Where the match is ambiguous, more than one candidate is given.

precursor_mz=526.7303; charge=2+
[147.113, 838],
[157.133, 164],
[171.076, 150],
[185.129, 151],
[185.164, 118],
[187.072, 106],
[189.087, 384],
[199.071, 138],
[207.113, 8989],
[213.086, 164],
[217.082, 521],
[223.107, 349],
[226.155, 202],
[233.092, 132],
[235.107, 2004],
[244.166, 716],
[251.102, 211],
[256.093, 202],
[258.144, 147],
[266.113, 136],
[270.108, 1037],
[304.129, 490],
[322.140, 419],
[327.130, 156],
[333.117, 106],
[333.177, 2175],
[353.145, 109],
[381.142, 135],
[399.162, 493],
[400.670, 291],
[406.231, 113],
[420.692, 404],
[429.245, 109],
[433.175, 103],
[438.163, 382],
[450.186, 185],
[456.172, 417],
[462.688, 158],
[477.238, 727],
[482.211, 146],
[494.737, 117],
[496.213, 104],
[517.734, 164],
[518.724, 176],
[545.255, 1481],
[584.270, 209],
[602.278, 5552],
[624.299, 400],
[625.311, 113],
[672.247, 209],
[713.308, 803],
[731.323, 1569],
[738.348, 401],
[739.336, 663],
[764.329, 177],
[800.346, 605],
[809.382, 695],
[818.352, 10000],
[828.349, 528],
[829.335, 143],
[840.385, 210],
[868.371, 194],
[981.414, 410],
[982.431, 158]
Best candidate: AYSEGPDGEK
Probability: 0.99
Calculated mass: 1051.4458 Da
Precursor neutral mass: 1051.446 Da
Order taken from the database: P6-D7, G8-E9
Fragment ions: 147.113 [y1]; 187.072 [internal EG]; 189.087 [internal SE-CO]; 199.071 [internal SE-H2O]; 207.113 [a2]; 213.086 [internal PD]; 217.082 [internal SE]; 223.107 [internal YS-CO]; 233.092 [internal YS-H2O]; 235.107 [b2]; 251.102 [internal YS]; 258.144 [y2-H2O]; 270.108 [internal GPD]; 304.129 [b3-H2O]; 322.140 [b3]; 327.130 [internal GPDG]; 333.177 [y3]; 400.670 [y8-H2O(2+)]; 433.175 [b4-H2O]; 482.211 [y9-H2O(2+)]; 545.255 [y5]; 584.270 [y6-H2O]; 602.278 [y6]; 713.308 [y7-H2O]; 731.323 [y7]; 800.346 [y8-H2O]; 818.352 [y8]; 981.414 [y9]

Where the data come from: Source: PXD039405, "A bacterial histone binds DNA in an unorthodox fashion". Sample conditions: organism: Bdellovibrio bacteriovorus; material: cells; extract: whole cell extract; method: Q Exactive, HCD, 120 min gradient. The sample was digested using trypsin. The fragments were produced by HCD.